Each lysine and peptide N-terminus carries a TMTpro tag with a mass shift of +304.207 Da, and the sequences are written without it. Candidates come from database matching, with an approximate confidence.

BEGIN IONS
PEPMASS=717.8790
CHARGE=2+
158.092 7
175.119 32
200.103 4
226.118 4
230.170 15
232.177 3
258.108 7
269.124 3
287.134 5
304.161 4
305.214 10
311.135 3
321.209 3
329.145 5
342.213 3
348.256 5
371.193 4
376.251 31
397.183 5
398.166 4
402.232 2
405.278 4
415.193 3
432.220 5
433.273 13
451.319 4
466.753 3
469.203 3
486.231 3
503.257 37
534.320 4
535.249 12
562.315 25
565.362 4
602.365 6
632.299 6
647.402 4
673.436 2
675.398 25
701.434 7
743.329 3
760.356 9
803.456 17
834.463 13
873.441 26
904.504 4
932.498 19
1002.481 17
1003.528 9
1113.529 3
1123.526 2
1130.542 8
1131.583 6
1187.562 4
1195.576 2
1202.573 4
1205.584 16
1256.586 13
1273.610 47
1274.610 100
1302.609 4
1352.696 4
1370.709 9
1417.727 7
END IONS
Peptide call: QELQEAQER (0.99)
Modifications: only the fixed ones
Elemental formula: C53[13C]7H100N16[15N]2O22
Error: -0.0 ppm
Bonds covered: 8 of 8
Source protein: Golgin subfamily A member 2 (Golga2, Q921M4)
Residues: 673-681
Organism: Mus musculus
Measured neutral mass: 1433.743 Da
Stretches of unproven order: none
What each peak is: 158.092 y1-NH3; 175.119 y1; 200.103 internal AQ; 258.108 internal QE; 287.134 y2-NH3; 304.161 y2; 305.214 cleaved tag; 311.135 internal QEA-H2O; 329.145 internal QEA; 371.193 internal ELQ; 405.278 a1; 415.193 y3-NH3; 432.220 y3; 433.273 b1; 486.231 y4-NH3; 503.257 y4; 534.320 a2; 562.315 b2; 632.299 y5; 647.402 a3; 675.398 b3; 743.329 y6-NH3; 760.356 y6; 803.456 b4; 873.441 y7; 904.504 a5; 932.498 b5; 1002.481 y8; 1003.528 b6

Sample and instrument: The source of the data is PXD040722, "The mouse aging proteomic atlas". Species of origin: Mus musculus. Sample conditions: strain: C57BL/6J; genotype: wild type; mixed in run: ages 6, 15, 24 and 30 months. The proteins were cleaved with trypsin. Mass spectrometer: Orbitrap Fusion Lumos.